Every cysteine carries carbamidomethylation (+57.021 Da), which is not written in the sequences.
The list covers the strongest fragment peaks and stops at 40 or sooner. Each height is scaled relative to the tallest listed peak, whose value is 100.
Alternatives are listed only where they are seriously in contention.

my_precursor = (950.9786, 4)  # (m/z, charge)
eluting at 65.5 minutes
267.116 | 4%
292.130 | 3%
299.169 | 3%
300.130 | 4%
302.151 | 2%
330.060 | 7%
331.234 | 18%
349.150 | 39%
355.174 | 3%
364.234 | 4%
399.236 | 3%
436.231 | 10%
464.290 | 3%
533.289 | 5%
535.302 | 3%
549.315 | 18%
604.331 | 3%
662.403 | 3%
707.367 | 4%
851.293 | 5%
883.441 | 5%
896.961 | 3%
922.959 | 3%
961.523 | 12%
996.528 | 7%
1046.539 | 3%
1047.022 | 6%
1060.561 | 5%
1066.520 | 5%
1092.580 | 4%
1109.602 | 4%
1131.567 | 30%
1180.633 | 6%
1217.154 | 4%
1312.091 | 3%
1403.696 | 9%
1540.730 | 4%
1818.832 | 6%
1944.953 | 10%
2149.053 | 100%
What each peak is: {"331.234": "y3", "533.289": "y5", "604.331": "y6", "299.169": "y8(3+)", "1944.953": "y18", "2149.053": "y20", "1131.567": "y21(2+)", "349.150": "b3", "883.441": "b9", "996.528": "b10", "1109.602": "b11", "1180.633": "b12", "1066.520": "b30(3+)", "1092.580": "b11-NH3", "292.130": "internal YQ", "300.130": "internal ANN", "302.151": "internal MIG", "364.234": "internal IHI"}
Top hit: GYQVGGAIHIIANNMIGFTTESAESRSTKYASDLAK [0.90]
Formula: C165H262N46O55S | Share of listed intensity explained: 68% | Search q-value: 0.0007 | Residues the ladder does not order: G1-Q3, V4-H9, N13-M15, G17-F18, T19-T28, K29-Y30, S32-D33, L34-K36

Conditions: Recorded for this sample: organism: Bacillus sp. Proteolysis was carried out with trypsin.